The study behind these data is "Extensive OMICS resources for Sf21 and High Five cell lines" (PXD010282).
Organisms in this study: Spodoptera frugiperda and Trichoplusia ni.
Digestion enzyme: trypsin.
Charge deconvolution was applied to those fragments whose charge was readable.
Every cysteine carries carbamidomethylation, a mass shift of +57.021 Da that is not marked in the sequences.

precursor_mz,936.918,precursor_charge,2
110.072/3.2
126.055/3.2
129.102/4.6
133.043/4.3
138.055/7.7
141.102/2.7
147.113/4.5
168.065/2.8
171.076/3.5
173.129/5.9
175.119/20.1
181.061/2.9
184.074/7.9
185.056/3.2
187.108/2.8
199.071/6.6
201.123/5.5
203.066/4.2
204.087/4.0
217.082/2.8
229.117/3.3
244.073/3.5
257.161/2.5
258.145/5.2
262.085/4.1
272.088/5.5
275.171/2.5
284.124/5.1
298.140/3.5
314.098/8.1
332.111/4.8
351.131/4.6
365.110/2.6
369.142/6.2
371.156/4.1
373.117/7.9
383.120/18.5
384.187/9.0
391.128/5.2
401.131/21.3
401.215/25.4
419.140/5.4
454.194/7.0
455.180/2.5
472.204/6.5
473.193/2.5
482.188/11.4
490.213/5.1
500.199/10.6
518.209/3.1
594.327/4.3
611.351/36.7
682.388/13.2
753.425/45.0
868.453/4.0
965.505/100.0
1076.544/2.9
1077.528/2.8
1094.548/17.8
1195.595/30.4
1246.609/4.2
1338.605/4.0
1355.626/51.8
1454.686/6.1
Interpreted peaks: 175.119 y1+ +R, 401.215 y3+ +PE, 611.351 y5+ +PL, 682.388 y6+ +A, 753.425 y7+ +A, 868.453 y8+ +D, 965.505 y9+ +P, 1094.548 y10+ +E, 1195.595 y11+ +T, 1355.626 y12+ +C, 1454.686 y13+ +V, 217.082 b2+ +ES, 332.111 b3+ +D, 419.140 b4+ +S, 518.209 b5+ +V, 384.187 y3-NH3+, 594.327 y5-NH3+, 1076.544 y10-H2O+, 1077.528 y10-NH3+, 1338.605 y12-NH3+, 199.071 b2-H2O+, 314.098 b3-H2O+, 401.131 b4-H2O+, 500.199 b5-H2O+, 490.213 a5+, 185.056 SD-H2O internal, 187.108 SV internal, 203.066 SD internal, 244.073 CT-H2O internal, 262.085 CT internal, 284.124 PDA internal, 373.117 CTE-H2O internal, 391.128 CTE internal, 133.043 Imm-C(cam)
Possible sequences: {"ESDSVCTEPDAAPLPER": 0.99}
PTMs: only the fixed ones
Elemental formula: C76H121N21O32S
Theoretical neutral mass: 1871.8207 Da
Intensity explained: 76%
Bond coverage: 13 of 16
Measured neutral mass: 1871.821 Da
Order taken from the database: E1-S2, P13-L14, P15-E16